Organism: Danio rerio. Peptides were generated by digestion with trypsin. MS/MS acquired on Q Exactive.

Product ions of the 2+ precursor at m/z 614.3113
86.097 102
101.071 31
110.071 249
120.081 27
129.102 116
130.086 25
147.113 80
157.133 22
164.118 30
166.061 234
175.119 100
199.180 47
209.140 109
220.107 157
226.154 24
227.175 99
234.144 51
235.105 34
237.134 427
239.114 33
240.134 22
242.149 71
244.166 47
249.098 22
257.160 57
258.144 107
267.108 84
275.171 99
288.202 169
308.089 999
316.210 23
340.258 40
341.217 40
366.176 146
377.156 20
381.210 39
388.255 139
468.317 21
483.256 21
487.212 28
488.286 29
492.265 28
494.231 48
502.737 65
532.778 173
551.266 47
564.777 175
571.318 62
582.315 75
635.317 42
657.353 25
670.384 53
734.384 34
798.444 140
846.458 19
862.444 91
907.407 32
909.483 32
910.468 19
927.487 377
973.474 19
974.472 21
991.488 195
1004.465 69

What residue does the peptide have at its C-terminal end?
Arginine, R.

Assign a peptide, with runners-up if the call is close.
VHEQVM[+15.9949]AEIR (0.99)

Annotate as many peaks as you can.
{"y1": 175.119, "y2": 288.202, "y4": 488.286, "y5": 635.317, "y6": 734.384, "y7": 862.444, "y8": 991.488, "y9 2+": 564.777, "b2": 237.134, "b3": 366.176, "b4": 494.231, "y5-CH4SO": 571.318, "y6-CH4SO": 670.384, "y7-CH4SO": 798.444, "y8-CH4SO": 927.487, "y8-H2O": 973.474, "y9-CH4SO 2+": 532.778, "a2": 209.140, "prec-CH4SO 2+": 582.315, "imm(L/I)": 86.097, "imm(Q)": 101.071, "imm(H)": 110.071, "y8-H2O isotope": 974.472}

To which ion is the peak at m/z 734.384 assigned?
The ion y6 gives the peak at m/z 734.384; it corresponds to the last 6 residues (VMAEIR), charge 1+.

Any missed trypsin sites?
None present.

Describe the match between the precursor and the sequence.
From the calculated m/z, 614.3112, an error of +0.2 ppm follows.

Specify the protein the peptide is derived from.
Myosin-9 isoform X1 (myh9b, A0AC58J082), residues 1185 to 1194.